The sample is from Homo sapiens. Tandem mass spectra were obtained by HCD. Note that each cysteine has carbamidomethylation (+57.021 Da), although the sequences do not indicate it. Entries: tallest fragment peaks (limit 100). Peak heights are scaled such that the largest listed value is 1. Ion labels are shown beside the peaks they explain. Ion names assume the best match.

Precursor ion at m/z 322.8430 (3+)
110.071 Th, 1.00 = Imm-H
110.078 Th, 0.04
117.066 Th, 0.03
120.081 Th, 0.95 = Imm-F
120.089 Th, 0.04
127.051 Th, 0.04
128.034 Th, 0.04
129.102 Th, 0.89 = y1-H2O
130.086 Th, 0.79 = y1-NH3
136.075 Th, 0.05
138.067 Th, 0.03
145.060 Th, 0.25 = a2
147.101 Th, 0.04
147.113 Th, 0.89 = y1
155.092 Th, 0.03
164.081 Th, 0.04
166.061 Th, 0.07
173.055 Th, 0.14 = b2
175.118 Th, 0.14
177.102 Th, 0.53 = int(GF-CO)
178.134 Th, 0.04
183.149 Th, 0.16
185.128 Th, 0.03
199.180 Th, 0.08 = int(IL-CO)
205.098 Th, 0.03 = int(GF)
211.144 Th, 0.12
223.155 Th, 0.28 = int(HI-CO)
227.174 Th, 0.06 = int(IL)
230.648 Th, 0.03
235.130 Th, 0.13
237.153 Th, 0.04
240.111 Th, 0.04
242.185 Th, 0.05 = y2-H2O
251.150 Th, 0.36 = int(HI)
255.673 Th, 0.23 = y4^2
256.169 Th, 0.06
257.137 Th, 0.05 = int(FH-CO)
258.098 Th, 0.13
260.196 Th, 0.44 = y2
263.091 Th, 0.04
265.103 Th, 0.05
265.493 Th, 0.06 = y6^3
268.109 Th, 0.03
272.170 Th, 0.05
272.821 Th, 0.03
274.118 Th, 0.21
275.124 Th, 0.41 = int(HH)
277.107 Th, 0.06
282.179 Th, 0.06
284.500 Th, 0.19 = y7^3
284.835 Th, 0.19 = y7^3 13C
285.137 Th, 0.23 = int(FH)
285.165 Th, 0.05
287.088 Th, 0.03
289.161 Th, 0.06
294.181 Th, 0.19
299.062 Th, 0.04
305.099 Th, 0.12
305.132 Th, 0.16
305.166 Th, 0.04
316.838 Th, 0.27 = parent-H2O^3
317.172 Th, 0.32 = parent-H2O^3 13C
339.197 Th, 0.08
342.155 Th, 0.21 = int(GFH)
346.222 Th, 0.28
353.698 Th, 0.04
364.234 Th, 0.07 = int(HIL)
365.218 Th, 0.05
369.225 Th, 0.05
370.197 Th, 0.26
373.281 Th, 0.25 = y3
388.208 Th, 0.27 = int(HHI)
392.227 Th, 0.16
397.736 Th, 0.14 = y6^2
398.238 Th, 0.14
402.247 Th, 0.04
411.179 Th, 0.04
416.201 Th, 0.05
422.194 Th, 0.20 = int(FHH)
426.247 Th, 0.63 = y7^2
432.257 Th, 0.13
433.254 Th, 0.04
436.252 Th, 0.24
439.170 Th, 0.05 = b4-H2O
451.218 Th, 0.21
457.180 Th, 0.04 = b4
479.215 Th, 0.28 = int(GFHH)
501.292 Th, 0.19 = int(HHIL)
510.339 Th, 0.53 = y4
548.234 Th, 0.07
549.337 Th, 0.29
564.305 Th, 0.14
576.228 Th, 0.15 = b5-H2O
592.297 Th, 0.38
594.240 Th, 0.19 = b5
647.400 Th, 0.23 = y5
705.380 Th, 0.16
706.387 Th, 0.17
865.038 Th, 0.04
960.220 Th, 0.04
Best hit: N(deam)GFHHILK
Posterior probability: 0.99
Modifications: deamidation on N1; Calculated monoisotopic mass: 965.5083 Da; Explained intensity: 68%; Backbone bonds with an ion: 7 of 7; Protein's organism: Homo sapiens